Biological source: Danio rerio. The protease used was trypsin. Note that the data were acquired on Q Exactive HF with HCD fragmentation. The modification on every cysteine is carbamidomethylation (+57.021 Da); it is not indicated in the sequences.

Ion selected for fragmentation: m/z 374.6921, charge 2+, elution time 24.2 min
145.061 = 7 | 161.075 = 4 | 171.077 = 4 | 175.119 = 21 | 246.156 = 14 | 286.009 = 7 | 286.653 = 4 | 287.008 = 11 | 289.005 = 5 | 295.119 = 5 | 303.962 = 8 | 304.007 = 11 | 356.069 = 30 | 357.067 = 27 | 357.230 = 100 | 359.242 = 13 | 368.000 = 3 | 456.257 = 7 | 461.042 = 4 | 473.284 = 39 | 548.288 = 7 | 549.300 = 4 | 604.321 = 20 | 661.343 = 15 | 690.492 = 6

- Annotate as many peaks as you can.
  175.119,y1
246.156,y2
359.242,y3
473.284,y4
604.321,y5
661.343,y6
145.061,b2
456.257,y4-NH3

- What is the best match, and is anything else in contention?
  SGMNIAR (99%)

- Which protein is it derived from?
  Pyruvate kinase PKM isoform X1 (pkma, A0AC58HSQ6), residues 91 to 97.

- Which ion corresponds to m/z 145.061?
  The ion at m/z 145.061 is b2, corresponding to the first 2 residues (SG), charge 1+.